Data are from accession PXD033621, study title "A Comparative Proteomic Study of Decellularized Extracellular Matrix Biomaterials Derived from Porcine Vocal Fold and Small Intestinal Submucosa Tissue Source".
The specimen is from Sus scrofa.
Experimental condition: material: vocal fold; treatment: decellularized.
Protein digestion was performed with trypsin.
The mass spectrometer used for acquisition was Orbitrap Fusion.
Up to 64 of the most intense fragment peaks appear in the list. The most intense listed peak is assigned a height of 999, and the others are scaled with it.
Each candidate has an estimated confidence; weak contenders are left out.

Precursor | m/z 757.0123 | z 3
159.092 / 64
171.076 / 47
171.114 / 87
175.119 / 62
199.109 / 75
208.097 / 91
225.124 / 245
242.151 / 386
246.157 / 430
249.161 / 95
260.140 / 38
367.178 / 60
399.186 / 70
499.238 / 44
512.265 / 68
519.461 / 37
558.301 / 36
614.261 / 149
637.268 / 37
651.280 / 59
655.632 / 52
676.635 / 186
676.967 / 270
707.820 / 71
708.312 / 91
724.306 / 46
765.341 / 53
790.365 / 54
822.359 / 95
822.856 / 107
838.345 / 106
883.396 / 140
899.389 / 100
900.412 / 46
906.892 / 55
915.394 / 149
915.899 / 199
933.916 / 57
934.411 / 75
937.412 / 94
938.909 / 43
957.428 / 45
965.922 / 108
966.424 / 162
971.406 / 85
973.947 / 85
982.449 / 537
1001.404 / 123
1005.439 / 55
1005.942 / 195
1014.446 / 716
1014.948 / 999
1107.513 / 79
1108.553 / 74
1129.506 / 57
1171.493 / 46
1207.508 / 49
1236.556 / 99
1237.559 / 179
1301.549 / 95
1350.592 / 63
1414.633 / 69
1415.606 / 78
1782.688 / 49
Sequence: LQPTWNDLGDKYNSM[Oxidation]EDAR, 99%
Theoretical neutral mass: 2268.0117 Da
Intensity explained: 79%
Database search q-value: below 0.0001
Measured neutral mass: 2268.015 Da
Residues whose order the peaks leave open: L1-Q2, G9-D10, M15-D17
Peak annotations:
175.119 y1
246.157 y2
637.268 y5
724.306 y6
838.345 y7
1001.404 y8
1129.506 y9
1301.549 y11
651.280 y11++
1414.633 y12
707.820 y12++
765.341 y13++
822.359 y14++
915.394 y15++
965.922 y16++
1014.446 y17++
676.635 y17+++
242.151 b2
937.412 y8-CH4SO
614.261 y10-NH3++
1237.559 y11-CH4SO
883.396 y15-CH4SO++
906.892 y15-NH3++
933.916 y16-CH4SO++
982.449 y17-CH4SO++
1005.439 y17-H2O++
1005.942 y17-NH3++
225.124 b2-NH3
171.114 int. LG
199.109 int. PT
159.092 Imm-W
676.967 y17+++ isotope
822.856 y14++ isotope
915.899 y15++ isotope
934.411 y16-CH4SO++ isotope
966.424 y16++ isotope
1014.948 y17++ isotope